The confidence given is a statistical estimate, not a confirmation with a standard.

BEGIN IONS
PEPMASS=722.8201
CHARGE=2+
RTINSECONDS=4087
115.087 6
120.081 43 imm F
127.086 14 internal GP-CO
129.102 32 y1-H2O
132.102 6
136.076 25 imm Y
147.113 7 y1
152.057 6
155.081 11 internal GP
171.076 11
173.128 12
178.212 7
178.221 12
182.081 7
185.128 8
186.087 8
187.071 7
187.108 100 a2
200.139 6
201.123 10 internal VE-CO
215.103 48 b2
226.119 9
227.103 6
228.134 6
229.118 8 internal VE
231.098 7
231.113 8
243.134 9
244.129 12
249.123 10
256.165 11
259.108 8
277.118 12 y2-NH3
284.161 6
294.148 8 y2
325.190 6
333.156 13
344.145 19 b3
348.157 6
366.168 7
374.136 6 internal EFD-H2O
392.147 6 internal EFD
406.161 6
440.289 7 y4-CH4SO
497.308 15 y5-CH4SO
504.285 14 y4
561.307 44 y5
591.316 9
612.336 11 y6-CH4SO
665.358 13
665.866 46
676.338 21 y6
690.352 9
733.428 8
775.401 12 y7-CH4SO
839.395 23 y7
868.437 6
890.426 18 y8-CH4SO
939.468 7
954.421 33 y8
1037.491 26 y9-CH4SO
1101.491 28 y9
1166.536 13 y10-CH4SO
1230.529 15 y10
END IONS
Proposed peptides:
* DVEFDYDGPLM[Oxidation]K, 99%
Monoisotopic mass: 1443.6228 Da | Precursor error: +2.0 ppm | Share of listed intensity explained: 66% | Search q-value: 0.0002 | Species: Homo sapiens | Precursor neutral mass: 1443.626 Da | Order taken from the database: D1-V2, P9-L10

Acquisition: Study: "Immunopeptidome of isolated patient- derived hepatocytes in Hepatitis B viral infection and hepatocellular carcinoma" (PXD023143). Taxonomy: Homo sapiens. Experimental condition: extract: HLA-I bound peptides (immunoprecipitation). No protease was used to prepare these peptides. Recorded with HCD fragmentation (instrument: Orbitrap Fusion Lumos).